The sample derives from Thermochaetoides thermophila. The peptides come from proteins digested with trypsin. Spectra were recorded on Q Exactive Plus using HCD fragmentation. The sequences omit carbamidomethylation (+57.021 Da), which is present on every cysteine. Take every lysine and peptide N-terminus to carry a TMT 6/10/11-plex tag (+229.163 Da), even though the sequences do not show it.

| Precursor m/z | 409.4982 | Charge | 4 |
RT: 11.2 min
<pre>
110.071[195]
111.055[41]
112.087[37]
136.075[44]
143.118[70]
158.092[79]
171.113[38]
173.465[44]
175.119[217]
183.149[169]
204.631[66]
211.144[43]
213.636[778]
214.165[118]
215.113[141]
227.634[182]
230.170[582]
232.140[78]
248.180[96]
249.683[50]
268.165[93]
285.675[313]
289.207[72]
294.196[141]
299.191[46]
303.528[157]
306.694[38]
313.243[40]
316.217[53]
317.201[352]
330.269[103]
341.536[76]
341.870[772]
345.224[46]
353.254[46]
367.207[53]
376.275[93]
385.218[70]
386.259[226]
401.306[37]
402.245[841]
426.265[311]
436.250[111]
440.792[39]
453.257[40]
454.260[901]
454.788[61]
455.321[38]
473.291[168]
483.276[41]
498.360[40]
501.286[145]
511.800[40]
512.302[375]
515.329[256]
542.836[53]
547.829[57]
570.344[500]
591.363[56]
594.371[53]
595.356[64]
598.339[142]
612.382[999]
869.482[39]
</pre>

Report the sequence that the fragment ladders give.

At charge 4+, a precursor m/z of 409.4982 gives a neutral mass of 1633.964 Da.

y series from the C-terminal end, starting value H2O + H+ (19.018):
y1 175.119: +156.101 = R
y2 232.140: +57.021 = G
y3 345.224: +113.084 = L/I
y4 402.245: +57.021 = G
y5 515.329: +113.084 = L/I
y6 612.382: +97.053 = P
Going from the last y ion to the whole peptide (MH+): 1022.59 = a gap of unknown composition

Reading the b ions from the N-terminus, with a proton (1.007) as the start:
b1 317.201: +316.194 = S with the terminal +229.16
b2 454.260: +137.059 = H

From b 454.260, y 612.382 and the neutral mass: 569.34 = a gap of unknown composition

Reading, N- to C-terminus: SH[569.34 Da]PLGLGR (unresolved stretches are given as masses). L = Leu or Ile.

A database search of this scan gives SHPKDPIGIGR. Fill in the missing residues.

PK(+229.16)D weighs 569.338, for the gap of 569.34.
The whole peptide comes to 1633.967 Da, against 1633.964 measured.

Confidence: secure, 99%
Interpreted peaks: 175.12 y_1; 232.14 y_2; 345.22 y_3; 402.25 y_4; 515.33 y_5; 612.38 y_6; 306.69 y_6²⁺; 542.84 y_8²⁺; 591.36 y_9²⁺; 317.20 b_1; 454.26 b_2; 227.63 b_2²⁺; 454.79 b_4²⁺; 303.53 b_4³⁺; 512.30 b_5²⁺; 341.87 b_5³⁺; 158.09 y_1-NH3; 215.11 y_2-NH3; 385.22 y_4-NH3; 595.36 y_6-NH3; 436.25 b_2-H2O; 289.21 a_1; 426.27 a_2; 143.12 internal IG-CO; 171.11 internal IG; 183.15 internal PI-CO; 211.14 internal PI; 268.17 internal PIG; 473.29 internal KD; 570.34 internal PKD; 110.07 imm(H); 112.09 imm(R-NH3); 230.17 cleaved tag